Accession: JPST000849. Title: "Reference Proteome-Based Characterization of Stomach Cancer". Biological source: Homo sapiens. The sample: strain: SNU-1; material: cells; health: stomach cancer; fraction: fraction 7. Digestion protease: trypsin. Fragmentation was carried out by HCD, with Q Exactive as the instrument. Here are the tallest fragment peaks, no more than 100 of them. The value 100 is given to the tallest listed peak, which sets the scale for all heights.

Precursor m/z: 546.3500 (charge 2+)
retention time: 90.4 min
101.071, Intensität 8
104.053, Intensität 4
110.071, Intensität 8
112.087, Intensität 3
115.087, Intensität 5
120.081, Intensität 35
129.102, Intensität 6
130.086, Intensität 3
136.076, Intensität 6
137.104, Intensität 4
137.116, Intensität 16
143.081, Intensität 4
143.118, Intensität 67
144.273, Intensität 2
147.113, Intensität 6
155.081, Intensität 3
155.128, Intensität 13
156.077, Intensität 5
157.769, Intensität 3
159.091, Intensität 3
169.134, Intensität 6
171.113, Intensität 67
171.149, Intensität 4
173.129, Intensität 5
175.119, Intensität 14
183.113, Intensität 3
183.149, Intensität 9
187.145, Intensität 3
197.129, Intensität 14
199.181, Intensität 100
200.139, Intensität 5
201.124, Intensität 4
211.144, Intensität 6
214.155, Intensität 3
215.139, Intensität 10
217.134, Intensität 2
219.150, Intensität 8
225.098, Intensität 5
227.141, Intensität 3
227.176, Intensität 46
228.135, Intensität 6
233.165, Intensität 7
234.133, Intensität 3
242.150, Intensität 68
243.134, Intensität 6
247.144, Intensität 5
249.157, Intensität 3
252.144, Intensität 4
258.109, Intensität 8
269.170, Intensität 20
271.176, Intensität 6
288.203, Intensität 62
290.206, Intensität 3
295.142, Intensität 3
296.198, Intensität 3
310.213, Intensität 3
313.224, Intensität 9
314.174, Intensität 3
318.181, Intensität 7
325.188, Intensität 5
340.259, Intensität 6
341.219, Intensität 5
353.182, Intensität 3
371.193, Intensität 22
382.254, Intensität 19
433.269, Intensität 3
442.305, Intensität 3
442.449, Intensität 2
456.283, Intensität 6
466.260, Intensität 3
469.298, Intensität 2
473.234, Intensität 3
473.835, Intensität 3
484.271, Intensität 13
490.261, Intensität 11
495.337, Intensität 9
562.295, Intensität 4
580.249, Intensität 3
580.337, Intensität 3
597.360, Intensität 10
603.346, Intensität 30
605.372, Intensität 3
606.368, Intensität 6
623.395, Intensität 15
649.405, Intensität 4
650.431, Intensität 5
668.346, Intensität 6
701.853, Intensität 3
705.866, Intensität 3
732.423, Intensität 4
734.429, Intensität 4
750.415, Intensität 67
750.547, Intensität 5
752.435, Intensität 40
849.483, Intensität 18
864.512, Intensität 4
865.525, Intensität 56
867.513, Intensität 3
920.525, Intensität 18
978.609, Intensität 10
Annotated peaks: 155.128 -> y1 +K(+8.01) | 269.170 -> y2 +N | 382.254 -> y3 +L | 495.337 -> y4 +I | 623.395 -> y5 +Q | 752.435 -> y6 +E | 865.525 -> y7 +L | 433.269 -> y7^2 | 978.609 -> y8 +L | 227.176 -> b2 +LL | 340.259 -> b3 +L | 469.298 -> b4 +E | 597.360 -> b5 +Q | 137.116 -> y1-H2O | 252.144 -> y2-NH3 | 606.368 -> y5-NH3 | 734.429 -> y6-H2O | 580.337 -> b5-NH3 | 199.181 -> a2 | 341.219 -> ILN internal | 353.182 -> LEQ-H2O internal | 371.193 -> LEQ internal | 101.071 -> Q immonium
Candidate: LLLEQILNK(+8.01)
Certainty: firm
Other contenders: none close
Mods: a heavy SILAC label on K9
Calculated monoisotopic mass: 1090.6841 Da
Precursor error: +1.2 ppm
Explained intensity: 35%
Bond coverage: 8 of 8
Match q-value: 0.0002
Protein match: Origin recognition complex subunit 5 (ORC5, O43913)
Residues: 71-79
Precursor neutral mass: 1090.685 Da
Order not shown by the fragments: none